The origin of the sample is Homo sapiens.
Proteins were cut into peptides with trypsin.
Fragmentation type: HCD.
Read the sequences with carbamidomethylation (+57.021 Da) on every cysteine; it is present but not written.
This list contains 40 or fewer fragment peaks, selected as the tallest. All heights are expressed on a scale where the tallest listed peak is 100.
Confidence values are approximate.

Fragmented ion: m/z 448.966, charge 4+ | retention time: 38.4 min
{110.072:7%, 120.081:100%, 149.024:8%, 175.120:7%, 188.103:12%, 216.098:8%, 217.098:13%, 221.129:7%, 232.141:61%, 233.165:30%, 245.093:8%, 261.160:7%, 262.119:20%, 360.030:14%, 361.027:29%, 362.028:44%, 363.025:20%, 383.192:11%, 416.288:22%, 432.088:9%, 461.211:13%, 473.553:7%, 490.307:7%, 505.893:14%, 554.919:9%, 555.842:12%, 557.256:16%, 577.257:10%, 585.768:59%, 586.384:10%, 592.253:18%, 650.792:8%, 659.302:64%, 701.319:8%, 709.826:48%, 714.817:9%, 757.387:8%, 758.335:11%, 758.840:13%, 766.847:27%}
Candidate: IFNTFGPRMHMNDGR
Certainty: confident, 99%
Mods: none; Monoisotopic mass: 1791.8297 Da; Protein: UDP-glucuronic acid decarboxylase 1 (UXS1, Q8NBZ7); Location: 258-272; Order not fixed by the main ion series: I1-F2, P7-H10, N12-D13
Peak annotations:
{110.072:7% = Imm-H, 120.081:100% = Imm-F, 149.024:8% = none, 175.120:7% = y1, 188.103:12% = internal NT-CO, 216.098:8% = internal NT, 217.098:13% = none, 221.129:7% = none, 232.141:61% = y2, 233.165:30% = a2, 245.093:8% = none, 261.160:7% = b2, 262.119:20% = internal FN, 360.030:14% = none, 361.027:29% = none, 362.028:44% = none, 363.025:20% = none, 383.192:11% = none, 416.288:22% = none, 432.088:9% = none, 461.211:13% = y4, 473.553:7% = y12+++, 490.307:7% = none, 505.893:14% = none, 554.919:9% = none, 555.842:12% = none, 557.256:16% = y9++, 577.257:10% = y10-NH3++, 585.768:59% = y10++, 586.384:10% = none, 592.253:18% = y5, 650.792:8% = y11-NH3++, 659.302:64% = y11++, 701.319:8% = y12-NH3++, 709.826:48% = y12++, 714.817:9% = none, 757.387:8% = none, 758.335:11% = y13-NH3++, 758.840:13% = y13-NH3++ iso1, 766.847:27% = y13++}